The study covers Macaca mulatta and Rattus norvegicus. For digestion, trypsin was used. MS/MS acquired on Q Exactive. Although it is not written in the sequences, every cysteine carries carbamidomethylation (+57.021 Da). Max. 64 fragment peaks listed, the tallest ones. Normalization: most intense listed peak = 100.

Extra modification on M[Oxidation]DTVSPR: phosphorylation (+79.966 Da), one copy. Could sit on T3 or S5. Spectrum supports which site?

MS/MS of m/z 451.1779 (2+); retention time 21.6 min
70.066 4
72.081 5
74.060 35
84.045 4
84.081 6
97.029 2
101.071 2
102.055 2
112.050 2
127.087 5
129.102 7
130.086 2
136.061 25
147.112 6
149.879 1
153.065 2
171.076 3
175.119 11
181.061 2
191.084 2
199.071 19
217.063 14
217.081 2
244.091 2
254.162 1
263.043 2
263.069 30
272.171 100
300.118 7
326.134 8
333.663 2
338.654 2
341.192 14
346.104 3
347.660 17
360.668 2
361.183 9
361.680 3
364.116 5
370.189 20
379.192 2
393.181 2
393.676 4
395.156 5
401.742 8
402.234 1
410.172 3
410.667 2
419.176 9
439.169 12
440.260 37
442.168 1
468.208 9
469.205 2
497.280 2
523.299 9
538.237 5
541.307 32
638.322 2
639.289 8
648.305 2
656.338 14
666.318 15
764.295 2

There is a fit between b3 at 364.116, y3 at 439.169 and y4 at 538.237 and S5, and none between b3 at 364.116, y3 at 439.169 and y4 at 538.237 and T3. Site assignment: S5 (M[Oxidation]DTVS[Phospho]PR).

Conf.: 0.99
Peak identities: 70.066: imm P, 72.081: imm V, 74.060: imm T, 175.119: y1, 199.071: b2-64, 217.081: internal DT, 254.162: y2-18, 263.069: b2, 272.171: y2, 300.118: b3-64, 341.192: y3-98, 346.104: b3-18, 364.116: b3, 419.176: precursor-64^2, 439.169: y3, 440.260: y4-98, 442.168: precursor-18^2, 538.237: y4, 541.307: y5-98, 639.289: y5, 656.338: y6-98